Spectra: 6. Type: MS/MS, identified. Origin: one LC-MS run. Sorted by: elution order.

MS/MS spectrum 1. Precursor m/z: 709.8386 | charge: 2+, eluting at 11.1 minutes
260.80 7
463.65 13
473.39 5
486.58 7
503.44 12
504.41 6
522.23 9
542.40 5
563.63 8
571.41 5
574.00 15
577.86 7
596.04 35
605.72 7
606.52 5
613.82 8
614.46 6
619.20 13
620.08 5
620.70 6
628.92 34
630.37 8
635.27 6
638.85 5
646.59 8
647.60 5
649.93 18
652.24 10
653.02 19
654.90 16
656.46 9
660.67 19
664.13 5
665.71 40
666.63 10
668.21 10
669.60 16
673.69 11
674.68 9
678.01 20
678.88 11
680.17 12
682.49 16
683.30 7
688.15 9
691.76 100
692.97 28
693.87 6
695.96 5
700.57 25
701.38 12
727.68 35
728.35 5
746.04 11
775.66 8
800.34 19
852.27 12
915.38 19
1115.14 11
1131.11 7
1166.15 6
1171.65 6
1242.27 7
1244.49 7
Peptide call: (tmt)-QQQADDAEER
How sure: confident, 99%
Formula: C53[13C]4H92N17[15N]O24
Interpreted peaks:
260.80 7 ?
463.65 13 ?
473.39 5 ?
486.58 7 ?
503.44 12 ?
504.41 6 ?
522.23 9 ?
542.40 5 ?
563.63 8 ?
571.41 5 ?
574.00 15 ?
577.86 7 ?
596.04 35 b3-H2O
605.72 7 ?
606.52 5 ?
613.82 8 ?
614.46 6 b3
619.20 13 y5
620.08 5 y5 13C
620.70 6 ?
628.92 34 ?
630.37 8 ?
635.27 6 ?
638.85 5 ?
646.59 8 ?
647.60 5 ?
649.93 18 ?
652.24 10 ?
653.02 19 ?
654.90 16 ?
656.46 9 ?
660.67 19 ?
664.13 5 ?
665.71 40 ?
666.63 10 ?
668.21 10 b4-NH3
669.60 16 ?
673.69 11 ?
674.68 9 ?
678.01 20 ?
678.88 11 ?
680.17 12 ?
682.49 16 ?
683.30 7 ?
688.15 9 ?
691.76 100 ?
692.97 28 ?
693.87 6 ?
695.96 5 ?
700.57 25 ?
701.38 12 ?
727.68 35 ?
728.35 5 ?
746.04 11 ?
775.66 8 ?
800.34 19 b5
852.27 12 ?
915.38 19 b6
1115.14 11 ?
1131.11 7 ?
1166.15 6 ?
1171.65 6 ?
1242.27 7 ?
1244.49 7 b9

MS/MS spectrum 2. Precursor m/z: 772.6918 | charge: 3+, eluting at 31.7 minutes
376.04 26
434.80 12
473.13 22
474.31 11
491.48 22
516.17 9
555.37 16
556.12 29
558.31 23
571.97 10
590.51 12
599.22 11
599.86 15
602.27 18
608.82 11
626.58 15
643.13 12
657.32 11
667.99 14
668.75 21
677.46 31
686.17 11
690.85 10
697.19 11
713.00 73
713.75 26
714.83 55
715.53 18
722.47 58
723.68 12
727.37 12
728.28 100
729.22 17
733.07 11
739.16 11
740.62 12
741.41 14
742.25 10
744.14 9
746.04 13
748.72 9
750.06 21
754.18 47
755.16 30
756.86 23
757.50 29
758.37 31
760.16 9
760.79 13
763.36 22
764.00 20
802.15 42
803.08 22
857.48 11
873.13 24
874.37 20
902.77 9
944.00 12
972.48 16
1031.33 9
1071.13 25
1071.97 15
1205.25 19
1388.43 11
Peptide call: (tmt)-GEADEHLESSSAAPTEGAGDR picked at isotope +1
How sure: confident, 99%
Formula: C90[13C]4H148N27[15N]O40 | From protein: Torsin-1A-interacting protein 2 (Tor1aip2, Q8BYU6) | Location: 158-178
Interpreted peaks:
376.04 26 ?
434.80 12 b6²⁺
473.13 22 y10²⁺
474.31 11 ?
491.48 22 b7²⁺
516.17 9 y11²⁺
555.37 16 ?
556.12 29 ?
558.31 23 ?
571.97 10 ?
590.51 12 ?
599.22 11 b9²⁺
599.86 15 ?
602.27 18 b4
608.82 11 ?
626.58 15 ?
643.13 12 b10²⁺
657.32 11 ?
667.99 14 y14²⁺
668.75 21 ?
677.46 31 b11-H2O²⁺ or y20³⁺
686.17 11 b11²⁺
690.85 10 ?
697.19 11 ?
713.00 73 b12-H2O²⁺
713.75 26 ?
714.83 55 ?
715.53 18 ?
722.47 58 ?
723.68 12 ?
727.37 12 ?
728.28 100 ?
729.22 17 ?
733.07 11 ?
739.16 11 ?
740.62 12 ?
741.41 14 ?
742.25 10 ?
744.14 9 ?
746.04 13 ?
748.72 9 ?
750.06 21 ?
754.18 47 ?
755.16 30 ?
756.86 23 ?
757.50 29 b13²⁺
758.37 31 ?
760.16 9 ?
760.79 13 ?
763.36 22 ?
764.00 20 ?
802.15 42 y8
803.08 22 y8 13C
857.48 11 y17²⁺
873.13 24 ?
874.37 20 ?
902.77 9 ?
944.00 12 ?
972.48 16 ?
1031.33 9 y11
1071.13 25 b20²⁺
1071.97 15 ?
1205.25 19 ?
1388.43 11 ?

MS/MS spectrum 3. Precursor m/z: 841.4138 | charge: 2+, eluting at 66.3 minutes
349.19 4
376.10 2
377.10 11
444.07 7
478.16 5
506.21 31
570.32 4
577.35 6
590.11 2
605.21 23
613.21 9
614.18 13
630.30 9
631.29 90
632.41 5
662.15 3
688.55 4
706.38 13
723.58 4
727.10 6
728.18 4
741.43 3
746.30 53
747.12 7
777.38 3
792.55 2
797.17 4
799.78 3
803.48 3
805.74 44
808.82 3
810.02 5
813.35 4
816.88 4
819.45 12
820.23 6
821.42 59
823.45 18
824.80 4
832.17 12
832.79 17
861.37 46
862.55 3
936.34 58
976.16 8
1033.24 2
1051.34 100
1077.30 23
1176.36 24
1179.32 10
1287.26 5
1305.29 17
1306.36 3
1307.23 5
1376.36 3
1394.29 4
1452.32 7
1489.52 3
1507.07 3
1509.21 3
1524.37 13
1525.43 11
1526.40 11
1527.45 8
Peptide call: (tmt)-FEVTDDDQQSLR
How sure: confident, 99%
Formula: C68[13C]4H113N18[15N]O27 | From protein: Cadherin-17 (Cdh17, Q9R100) | Location: 687-698
Interpreted peaks:
349.19 4 a1
376.10 2 ?
377.10 11 b1
444.07 7 ?
478.16 5 a2
506.21 31 b2
570.32 4 ?
577.35 6 a3
590.11 2 ?
605.21 23 b3
613.21 9 y5-H2O
614.18 13 y5-NH3
630.30 9 ?
631.29 90 y5
632.41 5 y5 13C
662.15 3 ?
688.55 4 ?
706.38 13 b4
723.58 4 ?
727.10 6 ?
728.18 4 ?
741.43 3 ?
746.30 53 y6
747.12 7 y6 13C
777.38 3 ?
792.55 2 ?
797.17 4 ?
799.78 3 ?
803.48 3 b5-H2O
805.74 44 ?
808.82 3 ?
810.02 5 ?
813.35 4 ?
816.88 4 ?
819.45 12 ?
820.23 6 ?
821.42 59 b5
823.45 18 ?
824.80 4 ?
832.17 12 precursor-H2O²⁺
832.79 17 ?
861.37 46 y7
862.55 3 y7 13C
936.34 58 b6
976.16 8 y8
1033.24 2 b7-H2O
1051.34 100 b7
1077.30 23 y9
1176.36 24 y10
1179.32 10 b8
1287.26 5 ?
1305.29 17 y11
1306.36 3 y11 13C
1307.23 5 ?
1376.36 3 b10-H2O
1394.29 4 ?
1452.32 7 ?
1489.52 3 b11-H2O
1507.07 3 ?
1509.21 3 ?
1524.37 13 ?
1525.43 11 ?
1526.40 11 ?
1527.45 8 ?

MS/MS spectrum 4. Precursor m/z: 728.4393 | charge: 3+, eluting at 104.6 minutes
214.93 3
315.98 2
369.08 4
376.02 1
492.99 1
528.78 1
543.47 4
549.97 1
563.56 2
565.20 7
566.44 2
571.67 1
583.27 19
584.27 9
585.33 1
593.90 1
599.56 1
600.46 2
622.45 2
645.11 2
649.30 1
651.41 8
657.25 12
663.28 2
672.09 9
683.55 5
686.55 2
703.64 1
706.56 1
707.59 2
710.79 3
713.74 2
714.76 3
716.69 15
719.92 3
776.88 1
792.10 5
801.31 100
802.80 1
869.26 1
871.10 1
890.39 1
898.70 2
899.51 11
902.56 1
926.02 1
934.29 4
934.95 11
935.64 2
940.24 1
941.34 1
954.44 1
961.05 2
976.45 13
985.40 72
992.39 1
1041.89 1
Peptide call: (tmt)-VVDSLQLTGTK(tmt)PVATPV
How sure: confident, 99%
Formula: C93[13C]8H173N21[15N]2O29 | From protein: Peroxiredoxin-6 (Prdx6, O08709) | Location: 163-179
Interpreted peaks:
214.93 3 ?
315.98 2 ?
369.08 4 y4-H2O
376.02 1 ?
492.99 1 ?
528.78 1 ?
543.47 4 ?
549.97 1 ?
563.56 2 ?
565.20 7 y6-H2O
566.44 2 ?
571.67 1 ?
583.27 19 y6
584.27 9 y6 13C
585.33 1 ?
593.90 1 ?
599.56 1 ?
600.46 2 ?
622.45 2 b10²⁺
645.11 2 ?
649.30 1 ?
651.41 8 ?
657.25 12 y11²⁺
663.28 2 ?
672.09 9 ?
683.55 5 ?
686.55 2 ?
703.64 1 ?
706.56 1 ?
707.59 2 ?
710.79 3 ?
713.74 2 ?
714.76 3 ?
716.69 15 ?
719.92 3 ?
776.88 1 ?
792.10 5 b11-H2O²⁺
801.31 100 b11²⁺
802.80 1 ?
869.26 1 ?
871.10 1 ?
890.39 1 ?
898.70 2 ?
899.51 11 b13²⁺
902.56 1 ?
926.02 1 ?
934.29 4 ?
934.95 11 b14²⁺
935.64 2 ?
940.24 1 ?
941.34 1 ?
954.44 1 ?
961.05 2 ?
976.45 13 b15-H2O²⁺ or b15-NH3²⁺
985.40 72 b15²⁺
992.39 1 ?
1041.89 1 ?

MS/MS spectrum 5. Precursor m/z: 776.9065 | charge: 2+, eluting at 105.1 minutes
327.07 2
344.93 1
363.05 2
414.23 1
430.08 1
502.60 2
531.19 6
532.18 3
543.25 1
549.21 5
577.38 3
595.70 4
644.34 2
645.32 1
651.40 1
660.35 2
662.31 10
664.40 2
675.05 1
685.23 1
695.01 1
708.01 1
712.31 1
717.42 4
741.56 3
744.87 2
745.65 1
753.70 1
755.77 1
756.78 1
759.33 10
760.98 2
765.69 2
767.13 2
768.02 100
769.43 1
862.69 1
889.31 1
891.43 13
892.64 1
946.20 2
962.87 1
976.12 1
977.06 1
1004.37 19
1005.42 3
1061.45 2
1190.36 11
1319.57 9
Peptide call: (tmt)-ALYSNILGEENT
How sure: confident, 99%
Formula: C65[13C]4H110N15[15N]O24 | From protein: Solute carrier family 25 member 3 (Slc25a3, Q8VEM8) | Location: 141-152
Interpreted peaks:
327.07 2 ?
344.93 1 ?
363.05 2 ?
414.23 1 ?
430.08 1 ?
502.60 2 ?
531.19 6 y5-H2O
532.18 3 ?
543.25 1 ?
549.21 5 ?
577.38 3 b3
595.70 4 ?
644.34 2 ?
645.32 1 ?
651.40 1 ?
660.35 2 ?
662.31 10 y6
664.40 2 ?
675.05 1 ?
685.23 1 ?
695.01 1 ?
708.01 1 ?
712.31 1 ?
717.42 4 ?
741.56 3 ?
744.87 2 ?
745.65 1 ?
753.70 1 ?
755.77 1 ?
756.78 1 ?
759.33 10 ?
760.98 2 ?
765.69 2 ?
767.13 2 ?
768.02 100 precursor-H2O²⁺
769.43 1 ?
862.69 1 ?
889.31 1 ?
891.43 13 b6
892.64 1 ?
946.20 2 ?
962.87 1 ?
976.12 1 ?
977.06 1 ?
1004.37 19 b7
1005.42 3 b7 13C
1061.45 2 b8
1190.36 11 b9
1319.57 9 b10

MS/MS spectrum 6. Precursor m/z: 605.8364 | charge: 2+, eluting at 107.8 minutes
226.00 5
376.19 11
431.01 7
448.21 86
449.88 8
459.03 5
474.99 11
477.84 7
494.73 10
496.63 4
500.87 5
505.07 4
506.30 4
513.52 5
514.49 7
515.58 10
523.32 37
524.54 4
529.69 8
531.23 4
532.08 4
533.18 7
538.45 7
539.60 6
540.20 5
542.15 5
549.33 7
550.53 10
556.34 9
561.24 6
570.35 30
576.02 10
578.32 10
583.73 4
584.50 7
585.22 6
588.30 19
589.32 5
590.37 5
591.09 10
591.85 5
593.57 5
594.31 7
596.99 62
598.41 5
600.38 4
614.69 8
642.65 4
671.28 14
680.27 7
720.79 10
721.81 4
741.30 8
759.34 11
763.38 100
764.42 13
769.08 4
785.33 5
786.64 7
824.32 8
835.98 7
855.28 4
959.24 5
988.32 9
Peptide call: (tmt)-LVGTYPQGF
How sure: fairly confident, 90%
Formula: C55[13C]4H88N11[15N]O15 | From protein: Leukotriene-B4 omega-hydroxylase 3 (Cyp4f14, Q9EP75) | Location: 80-88
Interpreted peaks:
226.00 5 ?
376.19 11 ?
431.01 7 ?
448.21 86 y4
449.88 8 ?
459.03 5 ?
474.99 11 ?
477.84 7 ?
494.73 10 ?
496.63 4 ?
500.87 5 ?
505.07 4 ?
506.30 4 ?
513.52 5 ?
514.49 7 ?
515.58 10 ?
523.32 37 ?
524.54 4 ?
529.69 8 ?
531.23 4 ?
532.08 4 ?
533.18 7 ?
538.45 7 ?
539.60 6 ?
540.20 5 ?
542.15 5 ?
549.33 7 ?
550.53 10 ?
556.34 9 ?
561.24 6 ?
570.35 30 ?
576.02 10 ?
578.32 10 ?
583.73 4 ?
584.50 7 ?
585.22 6 ?
588.30 19 ?
589.32 5 ?
590.37 5 ?
591.09 10 ?
591.85 5 ?
593.57 5 ?
594.31 7 ?
596.99 62 precursor-H2O²⁺
598.41 5 ?
600.38 4 b4
614.69 8 ?
642.65 4 ?
671.28 14 ?
680.27 7 ?
720.79 10 ?
721.81 4 ?
741.30 8 ?
759.34 11 ?
763.38 100 b5
764.42 13 b5 13C
769.08 4 ?
785.33 5 ?
786.64 7 ?
824.32 8 ?
835.98 7 ?
855.28 4 ?
959.24 5 ?
988.32 9 b7

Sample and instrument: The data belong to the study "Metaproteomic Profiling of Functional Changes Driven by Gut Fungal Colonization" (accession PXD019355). Taxonomy: Mus musculus. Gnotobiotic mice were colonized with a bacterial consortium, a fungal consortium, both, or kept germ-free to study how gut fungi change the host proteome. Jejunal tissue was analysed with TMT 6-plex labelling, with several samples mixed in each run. The protein sample was treated with trypsin for digestion. Mass spectrometer: Orbitrap Fusion Lumos. Fragmentation method: CID. Fragment m/z values are accurate only to about 0.5.